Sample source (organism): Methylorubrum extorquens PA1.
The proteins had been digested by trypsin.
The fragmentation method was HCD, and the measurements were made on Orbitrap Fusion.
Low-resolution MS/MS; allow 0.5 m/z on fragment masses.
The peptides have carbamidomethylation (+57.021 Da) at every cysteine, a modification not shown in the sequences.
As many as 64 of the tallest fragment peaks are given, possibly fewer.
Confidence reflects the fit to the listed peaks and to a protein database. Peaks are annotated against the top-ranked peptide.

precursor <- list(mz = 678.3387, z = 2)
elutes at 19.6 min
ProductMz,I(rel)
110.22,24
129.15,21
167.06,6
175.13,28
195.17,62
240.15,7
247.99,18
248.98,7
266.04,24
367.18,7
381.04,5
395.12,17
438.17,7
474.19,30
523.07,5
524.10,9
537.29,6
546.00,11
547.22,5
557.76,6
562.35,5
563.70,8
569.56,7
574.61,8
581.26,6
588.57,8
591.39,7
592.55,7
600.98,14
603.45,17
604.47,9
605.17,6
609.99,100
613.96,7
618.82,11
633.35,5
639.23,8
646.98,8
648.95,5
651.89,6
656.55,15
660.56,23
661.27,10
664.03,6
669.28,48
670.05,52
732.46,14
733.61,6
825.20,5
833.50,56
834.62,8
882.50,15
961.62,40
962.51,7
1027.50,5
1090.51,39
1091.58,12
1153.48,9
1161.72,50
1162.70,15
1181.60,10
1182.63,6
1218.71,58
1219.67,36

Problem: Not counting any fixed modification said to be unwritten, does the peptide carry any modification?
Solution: None.

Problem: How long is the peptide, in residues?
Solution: Number of residues: 11.

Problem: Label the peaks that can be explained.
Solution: 609.99 (y10++); 195.17 (b2+); 1218.71 (y10+); 833.50 (y6+); 1161.72 (y9+); 669.28 (parent-H2O++); 961.62 (y7+); 1090.51 (y8+); 1219.67 (y10+ isotope); 474.19 (y3+); 175.13 (y1+); 266.04 (b3+); 395.12 (b4+); 603.45 (y4+); 1162.70 (y9+ isotope); 882.50 (b8+); 732.46 (y5+); 600.98 (y10-H2O++); 1091.58 (y8+ isotope); 546.00 (y8++); 1181.60 (b10+); 834.62 (y6+ isotope); 962.51 (y7+ isotope); 591.39 (b10++); 367.18 (a4+); 1182.63 (b10+ isotope); 733.61 (y5+ isotope); 167.06 (a2+)

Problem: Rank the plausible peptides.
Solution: HGAEKTEEWLR
Confidence: very high, 99%

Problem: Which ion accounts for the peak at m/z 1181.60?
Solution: It is b10+ at m/z 1181.60: the first 10 residues (HGAEKTEEWL), charge 1+.

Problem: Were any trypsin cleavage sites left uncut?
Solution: The number of missed sites is 1: after K5.